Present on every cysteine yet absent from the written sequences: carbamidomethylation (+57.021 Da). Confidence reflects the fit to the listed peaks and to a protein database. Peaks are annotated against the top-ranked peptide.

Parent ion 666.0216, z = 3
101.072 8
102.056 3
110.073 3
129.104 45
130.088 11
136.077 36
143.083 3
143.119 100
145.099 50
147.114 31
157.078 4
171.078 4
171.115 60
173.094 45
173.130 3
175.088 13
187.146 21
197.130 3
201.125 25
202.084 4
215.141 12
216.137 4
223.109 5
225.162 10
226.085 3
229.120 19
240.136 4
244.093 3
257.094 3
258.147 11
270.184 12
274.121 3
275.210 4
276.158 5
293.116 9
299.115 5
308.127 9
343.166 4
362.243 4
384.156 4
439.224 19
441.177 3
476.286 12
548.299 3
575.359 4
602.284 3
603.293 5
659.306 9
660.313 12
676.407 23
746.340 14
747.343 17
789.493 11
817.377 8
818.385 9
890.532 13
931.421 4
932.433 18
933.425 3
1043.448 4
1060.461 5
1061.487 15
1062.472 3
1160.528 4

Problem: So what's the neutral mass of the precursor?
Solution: Neutral mass = 3 × (m/z − 1.00728) = 1995.043 Da.

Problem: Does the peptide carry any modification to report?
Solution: Yes, this peptide carries oxidation on W4.

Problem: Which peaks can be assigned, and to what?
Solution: 147.114 y1, 275.210 y2, 362.243 y3, 476.286 y4, 575.359 y5, 676.407 y6, 789.493 y7, 890.532 y8, 173.094 b2, 129.104 y1-H2O, 130.088 y1-NH3, 145.099 a2, 216.137 a3

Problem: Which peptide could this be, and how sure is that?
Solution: TAAW(+15.99)NSGTSTLTITVNSKK [confident, 99%]